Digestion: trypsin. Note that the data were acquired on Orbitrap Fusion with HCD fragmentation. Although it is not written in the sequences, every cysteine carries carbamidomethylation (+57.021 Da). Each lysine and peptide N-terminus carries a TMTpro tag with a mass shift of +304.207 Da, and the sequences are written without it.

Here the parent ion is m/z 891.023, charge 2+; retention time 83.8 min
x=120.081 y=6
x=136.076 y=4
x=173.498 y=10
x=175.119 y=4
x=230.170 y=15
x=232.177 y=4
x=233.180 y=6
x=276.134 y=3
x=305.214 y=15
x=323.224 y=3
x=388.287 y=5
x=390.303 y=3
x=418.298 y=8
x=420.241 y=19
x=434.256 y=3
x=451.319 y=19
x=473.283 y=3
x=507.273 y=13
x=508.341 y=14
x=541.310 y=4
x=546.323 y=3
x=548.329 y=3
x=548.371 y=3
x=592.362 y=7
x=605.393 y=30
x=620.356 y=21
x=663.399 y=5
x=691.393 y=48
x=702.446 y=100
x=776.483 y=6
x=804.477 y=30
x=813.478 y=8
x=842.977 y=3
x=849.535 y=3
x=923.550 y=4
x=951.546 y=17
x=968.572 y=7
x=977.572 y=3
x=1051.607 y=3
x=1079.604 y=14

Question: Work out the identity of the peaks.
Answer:
120.081 → imm(F)
276.134 → internal FQ
305.214 → whole tag
420.241 → b(1)
451.319 → y(1)
507.273 → b(2)
508.341 → y(2)
592.362 → a(3)
605.393 → y(3)
620.356 → b(3)
663.399 → a(4)
691.393 → b(4)
702.446 → y(4)
776.483 → a(5)
804.477 → b(5)
813.478 → y(5)-NH3
923.550 → a(6)
951.546 → b(6)
977.572 → y(6)
1051.607 → a(7)
1079.604 → b(7)

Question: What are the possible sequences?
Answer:
1. DSLAIFQPPGK: 99%